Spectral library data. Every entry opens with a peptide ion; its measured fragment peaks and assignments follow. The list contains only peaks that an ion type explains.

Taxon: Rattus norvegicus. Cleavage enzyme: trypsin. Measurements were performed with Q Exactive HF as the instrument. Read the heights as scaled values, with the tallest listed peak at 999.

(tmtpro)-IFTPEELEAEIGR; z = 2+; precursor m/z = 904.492
120.081 20 imm(F)
175.119 49 y1
305.214 80 tag ion
345.224 74 y3
356.145 31 PEE internal
390.303 105 a1
418.298 204 b1
545.304 107 y5
565.366 101 b2
598.272 21 PEELE internal
638.420 18 a3
666.415 142 b3
787.430 85 y7
892.509 36 b5
916.473 69 y8
1021.552 90 b6
1134.637 34 b7
1142.568 257 y10
1243.616 91 y11
1263.679 36 b8
1390.684 284 y12
1463.759 25 b10
1807.974 999 precursor
Assignment confidence: near certain